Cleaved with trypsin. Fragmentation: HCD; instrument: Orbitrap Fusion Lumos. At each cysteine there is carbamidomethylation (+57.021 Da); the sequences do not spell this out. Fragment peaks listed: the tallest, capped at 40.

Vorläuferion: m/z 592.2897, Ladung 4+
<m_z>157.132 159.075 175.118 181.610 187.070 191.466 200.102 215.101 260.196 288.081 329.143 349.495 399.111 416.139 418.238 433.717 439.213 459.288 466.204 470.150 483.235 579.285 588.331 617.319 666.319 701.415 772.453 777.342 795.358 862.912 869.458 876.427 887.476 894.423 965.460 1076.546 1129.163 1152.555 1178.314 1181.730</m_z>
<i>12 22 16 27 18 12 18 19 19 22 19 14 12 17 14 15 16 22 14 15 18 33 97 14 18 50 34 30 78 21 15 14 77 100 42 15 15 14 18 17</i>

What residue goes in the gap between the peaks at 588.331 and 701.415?
The residue matching the gap of 113.084 is leucine or isoleucine (L/I), residue mass 113.084.

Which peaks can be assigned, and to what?
b9	894.423
y5	588.331
b8	795.358
y8	887.476
y6	701.415
b10	965.460
y7	772.453
b6	579.285
b8-H2O	777.342
a2	159.075
y4	459.288
internal GDD	288.081
internal DV	215.101
b4	329.143
y2	260.196
b2	187.070
internal AQ	200.102
b7	666.319
b10++	483.235
internal QGDD	416.139
y8-H2O	869.458
b5	466.204

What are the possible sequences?
* DAAAHLSEVAQGDDVDAIEQAIK (confidence 99%)